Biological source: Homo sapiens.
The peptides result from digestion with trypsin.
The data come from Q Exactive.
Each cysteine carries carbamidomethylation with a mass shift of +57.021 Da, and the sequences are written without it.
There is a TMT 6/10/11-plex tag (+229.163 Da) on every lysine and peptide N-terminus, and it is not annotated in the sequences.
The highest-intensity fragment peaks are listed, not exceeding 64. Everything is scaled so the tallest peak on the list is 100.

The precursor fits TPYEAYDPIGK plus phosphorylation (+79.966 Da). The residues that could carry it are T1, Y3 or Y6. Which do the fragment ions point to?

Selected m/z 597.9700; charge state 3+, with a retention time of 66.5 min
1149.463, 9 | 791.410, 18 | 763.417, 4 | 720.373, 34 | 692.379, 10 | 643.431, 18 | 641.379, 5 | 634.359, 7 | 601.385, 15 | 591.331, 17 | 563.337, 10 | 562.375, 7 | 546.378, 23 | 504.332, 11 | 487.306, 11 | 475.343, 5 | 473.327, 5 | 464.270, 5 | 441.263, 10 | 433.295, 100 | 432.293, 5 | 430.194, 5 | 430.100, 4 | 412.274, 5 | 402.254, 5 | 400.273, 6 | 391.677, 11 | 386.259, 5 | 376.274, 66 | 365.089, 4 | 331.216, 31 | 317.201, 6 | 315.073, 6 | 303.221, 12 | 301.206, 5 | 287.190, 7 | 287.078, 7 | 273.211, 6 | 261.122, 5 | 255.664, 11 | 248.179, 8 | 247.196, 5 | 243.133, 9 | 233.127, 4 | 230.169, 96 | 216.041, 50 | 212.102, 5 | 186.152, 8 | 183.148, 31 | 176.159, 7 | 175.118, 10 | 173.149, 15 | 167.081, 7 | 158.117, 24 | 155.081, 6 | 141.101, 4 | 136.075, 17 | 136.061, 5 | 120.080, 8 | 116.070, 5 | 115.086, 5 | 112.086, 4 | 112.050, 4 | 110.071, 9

Putting the modification on Y6 matches b3 at 591.331, b4 at 720.373 and b5 at 791.410; putting it on Y3 does not. b1 at 331.216, b4 at 720.373 and b5 at 791.410 will fit Y6 but will not fit T1. The answer is Y6, corresponding to TPYEAY[Phospho]DPIGK.

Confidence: 99%
What each peak is: y2 433.30; intact tag 230.17; y1 376.27; immonium Y(ph) 216.04; b4 720.37; b1 331.22; y3 546.38; y4 643.43; b5 791.41; immonium Y 136.08; b3 591.33; a1 303.22; a4 692.38; a3 563.34; b7 1149.46; internal AY[Phospho]-CO 287.08; a2 400.27; internal AY[Phospho] 315.07; internal PY 261.12; a5 763.42; internal PY-CO 233.13; internal AY[Phospho]D 430.10